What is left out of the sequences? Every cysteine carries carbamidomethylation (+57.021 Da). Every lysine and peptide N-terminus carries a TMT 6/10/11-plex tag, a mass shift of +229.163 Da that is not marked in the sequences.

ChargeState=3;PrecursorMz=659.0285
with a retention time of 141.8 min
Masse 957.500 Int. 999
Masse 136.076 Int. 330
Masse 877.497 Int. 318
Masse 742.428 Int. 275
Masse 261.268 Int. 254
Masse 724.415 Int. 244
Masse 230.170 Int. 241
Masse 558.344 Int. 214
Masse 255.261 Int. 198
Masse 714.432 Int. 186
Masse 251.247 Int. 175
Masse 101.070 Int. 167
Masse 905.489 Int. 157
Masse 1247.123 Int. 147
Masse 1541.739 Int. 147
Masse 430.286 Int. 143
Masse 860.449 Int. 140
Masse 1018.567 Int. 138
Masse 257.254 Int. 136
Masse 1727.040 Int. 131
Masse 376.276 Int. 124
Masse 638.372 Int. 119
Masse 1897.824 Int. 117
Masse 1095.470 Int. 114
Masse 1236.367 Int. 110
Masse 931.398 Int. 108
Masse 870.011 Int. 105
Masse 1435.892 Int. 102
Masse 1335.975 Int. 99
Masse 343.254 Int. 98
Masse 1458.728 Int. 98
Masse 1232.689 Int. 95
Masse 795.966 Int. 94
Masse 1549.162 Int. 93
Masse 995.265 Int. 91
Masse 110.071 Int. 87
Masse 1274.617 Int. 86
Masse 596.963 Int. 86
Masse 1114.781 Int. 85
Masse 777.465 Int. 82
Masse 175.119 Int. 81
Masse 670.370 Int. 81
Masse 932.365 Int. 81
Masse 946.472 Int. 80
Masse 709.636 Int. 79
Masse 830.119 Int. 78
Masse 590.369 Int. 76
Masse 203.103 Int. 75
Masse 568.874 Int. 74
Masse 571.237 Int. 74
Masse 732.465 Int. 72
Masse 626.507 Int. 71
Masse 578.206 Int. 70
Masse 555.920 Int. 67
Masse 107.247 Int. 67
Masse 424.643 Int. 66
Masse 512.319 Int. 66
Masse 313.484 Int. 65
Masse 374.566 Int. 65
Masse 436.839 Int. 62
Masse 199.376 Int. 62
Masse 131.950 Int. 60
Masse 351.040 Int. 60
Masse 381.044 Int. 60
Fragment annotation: y8 (957.500), Imm-Y (136.076), a6 (877.497), b5 (742.428), b5-H2O (724.415), tag ion (230.170), b3 (558.344), a5 (714.432), Imm-Q (101.070), b6 (905.489), b2 (430.286), y7 (860.449), b7 (1018.567), b4-NH3 (638.372), b1 (343.254), y1 (175.119), PTEQD internal (571.237)
Best candidate: ISQPSYIPTEQDVLR
P(correct): 99%
Mods: only the fixed ones; Chemical formula: C85[13C]4H144N21[15N]O28; Calculated monoisotopic mass: 1974.0625 Da; Precursor error: +0.6 ppm; Backbone bonds with an ion: 8 of 14; Protein match: Guanine nucleotide-binding protein G(i) subunit alpha (MGAL_10B063956, A0A8B6F3L5); Position in protein: 162-176; Protein's organism: Mytilus galloprovincialis; Precursor neutral mass: 1974.064 Da; Order not shown by the fragments: P4-S5, T9-L14

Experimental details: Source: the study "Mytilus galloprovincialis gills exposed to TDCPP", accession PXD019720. The specimen is from Mytilus galloprovincialis. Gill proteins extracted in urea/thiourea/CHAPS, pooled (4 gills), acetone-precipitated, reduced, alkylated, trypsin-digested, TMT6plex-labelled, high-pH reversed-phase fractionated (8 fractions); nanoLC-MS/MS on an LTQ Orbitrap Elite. Experimental condition: run type: fraction series; material: gills; mixed conditions: control, solvent control (acetone) and TDCPP 10 µg/L at 7 and 28 days; extract: high pH reversed-phase peptide fraction; fraction: fraction 4. Protease used: trypsin. Data acquired on LTQ Orbitrap Elite.